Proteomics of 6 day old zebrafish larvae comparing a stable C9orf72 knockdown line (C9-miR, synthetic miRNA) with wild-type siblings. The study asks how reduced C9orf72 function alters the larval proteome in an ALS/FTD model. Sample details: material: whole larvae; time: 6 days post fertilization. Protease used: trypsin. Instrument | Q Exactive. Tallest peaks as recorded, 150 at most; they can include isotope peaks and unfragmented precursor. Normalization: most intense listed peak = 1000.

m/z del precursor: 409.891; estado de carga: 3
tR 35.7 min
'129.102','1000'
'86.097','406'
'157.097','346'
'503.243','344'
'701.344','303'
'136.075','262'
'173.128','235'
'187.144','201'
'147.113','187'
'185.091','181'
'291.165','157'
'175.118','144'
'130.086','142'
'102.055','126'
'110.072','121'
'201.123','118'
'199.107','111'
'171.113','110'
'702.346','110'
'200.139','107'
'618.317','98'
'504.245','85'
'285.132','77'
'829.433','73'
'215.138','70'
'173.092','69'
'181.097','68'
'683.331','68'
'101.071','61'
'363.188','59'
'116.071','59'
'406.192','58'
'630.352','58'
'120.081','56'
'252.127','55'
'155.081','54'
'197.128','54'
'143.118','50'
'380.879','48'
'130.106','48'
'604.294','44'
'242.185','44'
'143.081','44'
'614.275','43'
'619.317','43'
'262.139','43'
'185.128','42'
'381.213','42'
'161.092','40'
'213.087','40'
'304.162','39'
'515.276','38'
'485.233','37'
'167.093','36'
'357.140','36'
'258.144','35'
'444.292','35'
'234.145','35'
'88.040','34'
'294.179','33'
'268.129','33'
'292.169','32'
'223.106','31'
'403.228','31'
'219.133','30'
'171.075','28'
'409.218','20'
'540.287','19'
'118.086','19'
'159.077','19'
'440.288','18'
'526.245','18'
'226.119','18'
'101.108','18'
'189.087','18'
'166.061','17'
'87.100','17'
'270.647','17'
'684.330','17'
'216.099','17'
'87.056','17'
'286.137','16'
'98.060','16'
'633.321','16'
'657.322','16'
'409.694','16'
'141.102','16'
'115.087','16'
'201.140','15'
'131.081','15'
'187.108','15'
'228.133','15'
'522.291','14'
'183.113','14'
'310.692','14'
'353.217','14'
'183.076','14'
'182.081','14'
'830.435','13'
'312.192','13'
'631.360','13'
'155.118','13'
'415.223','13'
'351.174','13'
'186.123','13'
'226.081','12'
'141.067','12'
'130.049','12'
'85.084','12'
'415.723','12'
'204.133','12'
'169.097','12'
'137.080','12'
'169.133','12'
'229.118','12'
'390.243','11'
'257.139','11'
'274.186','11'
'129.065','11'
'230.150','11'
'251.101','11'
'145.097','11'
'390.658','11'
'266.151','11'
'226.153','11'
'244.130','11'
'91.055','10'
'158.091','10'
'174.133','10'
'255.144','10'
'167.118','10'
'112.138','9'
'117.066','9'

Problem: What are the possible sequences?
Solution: SPTIKPTPDGSK (confident)

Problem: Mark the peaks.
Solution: 147.113 = y1, 234.145 = y2, 291.165 = y3, 406.192 = y4, 503.243 = y5, 252.127 = y5 2+, 604.294 = y6, 701.344 = y7, 351.174 = y7 2+, 829.433 = y8, 415.223 = y8 2+, 522.291 = y10 2+, 380.879 = y11 3+, 185.091 = b2, 129.102 = y1-H2O, 130.086 = y1-NH3, 485.233 = y5-H2O, 683.331 = y7-H2O, 268.129 = b3-H2O, 403.228 = b8-NH3 2+, 157.097 = a2, 258.144 = a3, 294.179 = PTI-H2O internal, 312.192 = PTI internal, 357.140 = PDGS internal, 440.288 = PTIK internal, 86.097 = imm L/I, 88.040 = imm D, 101.108 = imm K, 87.100 = imm L/I M+1, 130.106 = y1-H2O M+1, 292.169 = y3 M+1, 381.213 = y11 3+ M+1, 415.723 = y8 2+ M+1, 504.245 = y5 M+1, 684.330 = y7-H2O M+1, 702.346 = y7 M+1, 830.435 = y8 M+1